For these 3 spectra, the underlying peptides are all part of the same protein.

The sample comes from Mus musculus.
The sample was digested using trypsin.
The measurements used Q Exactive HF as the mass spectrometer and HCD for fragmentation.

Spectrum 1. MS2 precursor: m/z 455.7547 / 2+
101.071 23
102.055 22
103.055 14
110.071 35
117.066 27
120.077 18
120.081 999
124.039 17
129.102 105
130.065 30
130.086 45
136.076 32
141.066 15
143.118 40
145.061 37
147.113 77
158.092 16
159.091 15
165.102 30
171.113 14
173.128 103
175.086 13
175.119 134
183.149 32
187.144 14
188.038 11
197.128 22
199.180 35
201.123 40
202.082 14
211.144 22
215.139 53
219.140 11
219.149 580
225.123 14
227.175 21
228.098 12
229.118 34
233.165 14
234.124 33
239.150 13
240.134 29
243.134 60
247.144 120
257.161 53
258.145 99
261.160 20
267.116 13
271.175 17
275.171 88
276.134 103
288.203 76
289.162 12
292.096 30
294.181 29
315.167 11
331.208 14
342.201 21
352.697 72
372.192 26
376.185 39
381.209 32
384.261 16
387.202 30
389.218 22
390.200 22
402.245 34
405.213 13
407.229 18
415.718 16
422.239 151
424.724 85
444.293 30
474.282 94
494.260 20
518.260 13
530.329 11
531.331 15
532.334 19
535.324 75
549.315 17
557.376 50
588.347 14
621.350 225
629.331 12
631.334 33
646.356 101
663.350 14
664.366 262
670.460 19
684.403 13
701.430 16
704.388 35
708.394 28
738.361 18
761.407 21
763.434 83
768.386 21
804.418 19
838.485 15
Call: FVEIFQK
Estimated confidence: secure, 99%
Marked peaks: 147.113: y1 +K | 275.171: y2 +Q | 422.239: y3 +F | 535.324: y4 +I | 664.366: y5 +E | 763.434: y6 +V | 247.144: b2 +FV | 376.185: b3 +E | 129.102: y1-H2O | 130.086: y1-NH3 | 257.161: y2-H2O | 258.145: y2-NH3 | 405.213: y3-NH3 | 646.356: y5-H2O | 219.149: a2 | 201.123: int VE-CO | 215.139: int EI-CO | 225.123: int EI-H2O | 229.118: int VE | 233.165: int IF-CO | 243.134: int EI | 261.160: int IF | 276.134: int FQ | 342.201: int VEI | 372.192: int EIF-H2O | 389.218: int IFQ | 390.200: int EIF | 518.260: int EIFQ | 101.071: Q immonium | 102.055: E immonium | 120.081: F immonium
Further peaks fit a co-eluting peptide: SGM(ox)FWLR/2 at m/z 456.72, with 145.061: b2 | 175.119: y1 | 288.203: y2 | 292.096: b3 | 474.282: y3 | 621.350: y4 | 768.386: y5

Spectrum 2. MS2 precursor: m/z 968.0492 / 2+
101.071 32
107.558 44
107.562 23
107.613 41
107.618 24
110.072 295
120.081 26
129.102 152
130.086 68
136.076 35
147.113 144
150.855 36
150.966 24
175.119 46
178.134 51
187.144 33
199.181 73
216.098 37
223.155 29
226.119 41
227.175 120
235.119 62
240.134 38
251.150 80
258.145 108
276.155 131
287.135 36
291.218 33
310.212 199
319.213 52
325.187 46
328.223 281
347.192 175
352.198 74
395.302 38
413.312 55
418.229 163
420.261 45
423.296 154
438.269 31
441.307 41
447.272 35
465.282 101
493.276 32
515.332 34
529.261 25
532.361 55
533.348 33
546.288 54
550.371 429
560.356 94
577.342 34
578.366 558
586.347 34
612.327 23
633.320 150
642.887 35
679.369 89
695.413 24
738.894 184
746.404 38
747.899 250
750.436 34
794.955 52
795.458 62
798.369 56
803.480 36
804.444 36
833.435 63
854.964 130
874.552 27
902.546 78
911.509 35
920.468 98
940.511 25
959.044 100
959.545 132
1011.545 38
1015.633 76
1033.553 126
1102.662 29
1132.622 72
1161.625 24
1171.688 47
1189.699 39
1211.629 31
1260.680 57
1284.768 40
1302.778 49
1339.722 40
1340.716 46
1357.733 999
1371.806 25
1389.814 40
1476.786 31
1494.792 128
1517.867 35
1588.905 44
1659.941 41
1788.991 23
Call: ILTIHPQVLSSLSQAAEK
Estimated confidence: secure, 99%
Marked peaks: 147.113: y1 +K | 276.155: y2 +E | 347.192: y3 +A | 418.229: y4 +A | 546.288: y5 +Q | 633.320: y6 +S | 746.404: y7 +L | 833.435: y8 +S | 920.468: y9 +S | 1033.553: y10 +L | 1132.622: y11 +V | 1260.680: y12 +Q | 1357.733: y13 +P | 679.369: y13++ | 1494.792: y14 +H | 747.899: y14++ | 804.444: y15++ +I | 854.964: y16++ +T | 911.509: y17++ +L | 227.175: b2 +IL | 328.223: b3 +T | 441.307: b4 +I | 578.366: b5 +H | 803.480: b7 +PQ | 902.546: b8 +V | 1015.633: b9 +L | 1102.662: b10 +S | 1189.699: b11 +S | 1302.778: b12 +L | 1389.814: b13 +S | 695.413: b13++ | 1517.867: b14 +Q | 1588.905: b15 +A | 794.955: b15++ | 1659.941: b16 +A | 1788.991: b17 +E | 129.102: y1-H2O | 130.086: y1-NH3 | 258.145: y2-H2O | 529.261: y5-NH3 | 1339.722: y13-H2O | 1340.716: y13-NH3 | 1476.786: y14-H2O | 738.894: y14-H2O++ | 310.212: b3-H2O | 423.296: b4-H2O | 560.356: b5-H2O | 1171.688: b11-H2O | 586.347: b11-H2O++ | 1284.768: b12-H2O | 642.887: b12-H2O++ | 1371.806: b13-H2O | 750.436: b14-H2O++ | 199.181: a2 | 413.312: a4 | 550.371: a5 | 874.552: a8 | 959.044: p-H2O++ | 959.545: p-NH3++ | 216.098: int SQ | 223.155: int IH-CO | 226.119: int PQ | 235.119: int HP | 251.150: int IH | 287.135: int SQA | 325.187: int PQV | 352.198: int TIH | 438.269: int PQVL | 465.282: int LTIH | 101.071: Q immonium | 110.072: H immonium | 795.458: b15++ isotope

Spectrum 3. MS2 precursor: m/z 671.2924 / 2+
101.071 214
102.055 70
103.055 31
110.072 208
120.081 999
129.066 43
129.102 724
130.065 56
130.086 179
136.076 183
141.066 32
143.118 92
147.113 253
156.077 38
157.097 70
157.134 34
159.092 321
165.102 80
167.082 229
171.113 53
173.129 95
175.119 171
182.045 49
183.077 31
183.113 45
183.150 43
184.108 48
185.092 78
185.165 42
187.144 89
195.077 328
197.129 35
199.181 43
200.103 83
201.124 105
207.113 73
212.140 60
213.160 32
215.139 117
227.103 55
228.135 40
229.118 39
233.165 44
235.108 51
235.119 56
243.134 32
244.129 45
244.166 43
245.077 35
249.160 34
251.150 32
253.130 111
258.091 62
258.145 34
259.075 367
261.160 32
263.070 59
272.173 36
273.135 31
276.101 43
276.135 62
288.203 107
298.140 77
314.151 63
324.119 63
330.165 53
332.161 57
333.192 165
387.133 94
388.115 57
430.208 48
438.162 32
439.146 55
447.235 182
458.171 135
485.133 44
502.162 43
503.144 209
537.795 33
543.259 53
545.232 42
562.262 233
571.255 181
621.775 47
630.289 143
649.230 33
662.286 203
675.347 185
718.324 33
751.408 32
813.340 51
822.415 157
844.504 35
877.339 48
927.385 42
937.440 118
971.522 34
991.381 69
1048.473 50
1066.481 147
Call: QM(ox)EDFLDNWK
Estimated confidence: secure, 99%
Marked peaks: 147.113: y1 +K | 333.192: y2 +W | 447.235: y3 +N | 562.262: y4 +D | 675.347: y5 +L | 822.415: y6 +F | 937.440: y7 +D | 1066.481: y8 +E | 276.101: b2 +QM(ox) | 129.102: y1-H2O | 130.086: y1-NH3 | 430.208: y3-NH3 | 545.232: y4-NH3 | 1048.473: y8-H2O | 258.091: b2-H2O | 259.075: b2-NH3 | 387.133: b3-H2O | 388.115: b3-NH3 | 502.162: b4-H2O | 503.144: b4-NH3 | 649.230: b5-H2O | 877.339: b7-H2O | 991.381: b8-H2O | 101.071: a1 | 662.286: p-H2O++ | 201.124: int LD-CO | 229.118: int LD | 233.165: int FL-CO | 245.077: int ED | 261.160: int FL | 102.055: E immonium | 120.081: F immonium | 159.092: W immonium

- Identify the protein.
  E3 ubiquitin-protein ligase RNF213 (Rnf213, E9Q555).